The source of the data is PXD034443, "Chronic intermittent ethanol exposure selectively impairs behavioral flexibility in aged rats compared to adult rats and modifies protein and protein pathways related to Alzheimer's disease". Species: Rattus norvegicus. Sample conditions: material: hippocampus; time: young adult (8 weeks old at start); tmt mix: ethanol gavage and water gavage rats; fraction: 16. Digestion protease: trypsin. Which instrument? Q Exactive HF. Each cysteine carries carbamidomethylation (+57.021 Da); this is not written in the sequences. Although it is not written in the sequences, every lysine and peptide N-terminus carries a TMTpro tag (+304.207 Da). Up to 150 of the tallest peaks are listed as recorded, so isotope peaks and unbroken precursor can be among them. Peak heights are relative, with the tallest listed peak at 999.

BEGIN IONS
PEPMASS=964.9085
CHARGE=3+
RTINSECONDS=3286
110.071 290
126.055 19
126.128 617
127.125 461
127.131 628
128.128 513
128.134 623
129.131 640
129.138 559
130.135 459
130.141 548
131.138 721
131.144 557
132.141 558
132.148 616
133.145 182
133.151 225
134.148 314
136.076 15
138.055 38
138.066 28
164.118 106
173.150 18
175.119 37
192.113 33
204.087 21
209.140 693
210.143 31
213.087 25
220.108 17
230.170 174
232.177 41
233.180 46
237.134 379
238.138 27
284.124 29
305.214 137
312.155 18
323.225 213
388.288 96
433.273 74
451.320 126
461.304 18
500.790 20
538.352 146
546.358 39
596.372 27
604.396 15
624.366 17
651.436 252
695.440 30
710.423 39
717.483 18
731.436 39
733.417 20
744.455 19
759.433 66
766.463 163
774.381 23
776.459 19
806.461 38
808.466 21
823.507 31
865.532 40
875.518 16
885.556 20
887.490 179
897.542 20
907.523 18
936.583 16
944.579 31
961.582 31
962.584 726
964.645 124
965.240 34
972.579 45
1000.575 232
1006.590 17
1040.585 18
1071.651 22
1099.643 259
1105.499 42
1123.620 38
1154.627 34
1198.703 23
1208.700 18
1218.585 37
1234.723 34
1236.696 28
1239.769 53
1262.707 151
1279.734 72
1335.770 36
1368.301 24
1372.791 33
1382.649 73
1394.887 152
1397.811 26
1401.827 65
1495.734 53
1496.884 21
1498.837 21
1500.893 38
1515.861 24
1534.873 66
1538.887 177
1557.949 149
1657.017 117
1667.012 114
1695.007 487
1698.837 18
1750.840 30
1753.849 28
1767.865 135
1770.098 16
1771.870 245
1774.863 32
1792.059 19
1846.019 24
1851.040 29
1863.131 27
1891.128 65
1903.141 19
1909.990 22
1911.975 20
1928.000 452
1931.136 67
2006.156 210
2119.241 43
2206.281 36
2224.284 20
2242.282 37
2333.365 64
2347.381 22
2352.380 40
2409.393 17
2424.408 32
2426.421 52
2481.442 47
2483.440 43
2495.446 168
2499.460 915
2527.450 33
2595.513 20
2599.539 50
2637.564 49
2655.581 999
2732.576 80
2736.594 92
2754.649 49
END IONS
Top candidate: HVPGGGSVQIVYKPVDLSK, confident, 99%
PTMs: only the fixed ones
Share of listed intensity explained: 54%
From protein: Microtubule-associated protein (Mapt, F1LST4)
Order not shown by the fragments: H1-V2, P3-Q9
Annotated peaks: y6 (962.584), tag reporter (131.138), tag reporter (129.131), tag reporter (127.131), tag reporter (128.134), tag reporter (126.128), tag reporter (132.148), tag reporter (129.138), tag reporter (132.141), tag reporter (131.144), tag reporter (130.141), tag reporter (128.128), tag reporter (127.125), tag reporter (130.135), tag reporter (134.148), imm H (110.071), y3 (651.436), tag reporter (133.151), tag reporter (133.145), y4 (766.463), y7 (1394.887), y8 (1557.949), y2 (538.352), whole tag (305.214), y1 (451.320), y9 (1657.017), y5++ (433.273), b13 (1931.136), y5 (865.532), y17 (2352.380), b9 (1123.620), b16 (2242.282), b11 (1335.770), b18-H2O (2424.408), y6-H2O (944.579), internal-VYK (695.440), b10 (1236.696), b12 (1498.837), b16-H2O (2224.284), y10++ (885.556), internal-KPVD (744.455), a13 (1903.141), a10 (1208.700), internal-PVD (312.155), y10 (1770.098), imm Y (136.076)